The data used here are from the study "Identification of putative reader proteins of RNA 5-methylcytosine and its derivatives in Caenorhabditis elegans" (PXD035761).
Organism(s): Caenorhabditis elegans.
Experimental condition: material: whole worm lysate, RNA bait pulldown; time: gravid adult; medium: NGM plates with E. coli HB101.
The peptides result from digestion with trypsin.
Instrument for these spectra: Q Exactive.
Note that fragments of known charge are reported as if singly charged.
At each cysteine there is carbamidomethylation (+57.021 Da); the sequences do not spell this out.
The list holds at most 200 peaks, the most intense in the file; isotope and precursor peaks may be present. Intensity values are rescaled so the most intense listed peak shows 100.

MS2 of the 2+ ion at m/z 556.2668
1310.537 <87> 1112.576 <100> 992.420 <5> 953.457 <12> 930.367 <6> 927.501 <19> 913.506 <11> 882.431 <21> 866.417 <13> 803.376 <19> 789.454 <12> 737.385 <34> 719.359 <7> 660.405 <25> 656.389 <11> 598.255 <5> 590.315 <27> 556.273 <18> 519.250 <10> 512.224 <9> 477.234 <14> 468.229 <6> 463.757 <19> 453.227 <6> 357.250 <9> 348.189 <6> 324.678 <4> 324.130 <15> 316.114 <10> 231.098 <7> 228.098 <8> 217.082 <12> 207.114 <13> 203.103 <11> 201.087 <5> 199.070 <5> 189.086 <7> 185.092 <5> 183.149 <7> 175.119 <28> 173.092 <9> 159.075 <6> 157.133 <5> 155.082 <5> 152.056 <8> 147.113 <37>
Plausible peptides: {"ASSEFLENSK": 0.99}
Elemental formula: C47H74N12O19 | Monoisotopic mass: 1110.5193 Da | Bond coverage: 7 of 9 | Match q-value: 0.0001 | Source protein: Protein transport protein Sec24C (sec-24.1, Q19371) | Residues: 1003-1012 | Protein's organism: Caenorhabditis elegans | Order taken from the database: A1-S2, N8-S9
Assignments:
y1	147.11
b2	159.08
b3-H2O	228.10
y3	348.19
y8-H2O^2	468.23
y4	477.23
y5	590.32
y6-H2O	719.36
y6	737.39
y7	866.42
y8	953.46